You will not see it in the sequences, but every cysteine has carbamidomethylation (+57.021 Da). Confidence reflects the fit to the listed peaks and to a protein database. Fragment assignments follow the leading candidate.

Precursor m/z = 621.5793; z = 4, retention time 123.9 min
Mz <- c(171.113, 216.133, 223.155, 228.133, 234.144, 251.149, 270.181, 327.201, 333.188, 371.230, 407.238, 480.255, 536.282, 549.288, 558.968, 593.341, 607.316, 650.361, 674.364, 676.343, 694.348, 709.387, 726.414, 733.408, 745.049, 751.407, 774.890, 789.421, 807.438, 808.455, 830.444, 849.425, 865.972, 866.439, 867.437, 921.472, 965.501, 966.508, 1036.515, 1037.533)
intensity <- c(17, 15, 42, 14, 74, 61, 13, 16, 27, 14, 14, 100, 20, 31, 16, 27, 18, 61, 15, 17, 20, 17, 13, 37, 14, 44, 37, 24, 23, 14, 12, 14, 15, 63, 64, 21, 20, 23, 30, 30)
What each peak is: 234.144: y2; 867.437: b16-NH3^2; 251.149: b2; 223.155: a2; 733.408: y7; 774.890: y14^2; 549.288: y5; 789.421: b8-H2O; 807.438: b8; 921.472: y9; 536.282: b5; 694.348: b7; 965.501: y18-H2O^2; 607.316: b6; 676.343: b7-H2O; 171.113: internal LG; 327.201: internal KPT; 216.133: y2-H2O; 745.049: y21^3; 407.238: b4; 270.181: internal LGV
Leading candidate: HLGVEASLKPTKWDGMLASLDSK (99%)
Mods: none
Formula: C110H179N29O34S
Precursor error: -0.4 ppm
Share of listed intensity explained: 52%
Backbone bonds with an ion: 11 of 22
Source protein: L-cystine-binding protein TcyJ (tcyJ, P0AEM9)
Protein's organism: Escherichia coli
Order not shown by the fragments: H1-L2, G3-V4, P10-D14, G15-M16, L17-A18, S19-D21, S22-K23

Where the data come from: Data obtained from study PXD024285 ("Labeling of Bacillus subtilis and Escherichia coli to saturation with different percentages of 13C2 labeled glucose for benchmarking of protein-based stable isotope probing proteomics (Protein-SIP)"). Species in the dataset: Escherichia coli and Bacillus subtilis subsp. subtilis 6051-HGW. Experimental condition: strain: K12; material: cells; medium: M9 minimal medium with glucose; treatment: glucose-2-13C labeling; dose: 0% 13C2 glucose (natural abundance). Cleaved with trypsin. Instrument and fragmentation method: Q Exactive Plus, HCD.